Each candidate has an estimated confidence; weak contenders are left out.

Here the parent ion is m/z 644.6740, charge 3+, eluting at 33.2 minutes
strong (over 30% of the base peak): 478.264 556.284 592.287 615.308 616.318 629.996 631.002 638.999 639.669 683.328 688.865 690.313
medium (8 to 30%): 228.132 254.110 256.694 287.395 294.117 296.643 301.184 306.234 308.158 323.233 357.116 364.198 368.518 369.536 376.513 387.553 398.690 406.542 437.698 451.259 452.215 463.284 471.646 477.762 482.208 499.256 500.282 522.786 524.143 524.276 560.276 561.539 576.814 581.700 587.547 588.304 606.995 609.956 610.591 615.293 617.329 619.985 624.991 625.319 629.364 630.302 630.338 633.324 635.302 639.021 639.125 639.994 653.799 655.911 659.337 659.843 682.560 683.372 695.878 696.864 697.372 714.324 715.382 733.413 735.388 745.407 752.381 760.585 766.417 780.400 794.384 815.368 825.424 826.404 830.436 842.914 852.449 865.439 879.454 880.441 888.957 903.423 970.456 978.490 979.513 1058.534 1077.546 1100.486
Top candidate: (+57.02)-RNLDIERPTYTNLNR (speculative); else RNLD(+57.02)IERPTYTNLNR (speculative)
Identified fragments for the first candidate: b7^2 at 477.762, y4-NH3 at 499.256, b4 at 556.284, b9^2 at 576.814, y5 at 617.329, p-NH3^3 at 638.999, y11^2 at 688.865, y6 at 780.400, b14^2 at 879.454, y8 at 978.490

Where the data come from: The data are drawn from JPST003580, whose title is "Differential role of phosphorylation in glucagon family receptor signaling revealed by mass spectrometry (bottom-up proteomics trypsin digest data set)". The sample was obtained from Homo sapiens. Sample details: strain: FreeStyle 293-F; material: cells; treatment: GIP (1-42); dose: 1 µM; time: 10 min. For digestion, trypsin was used.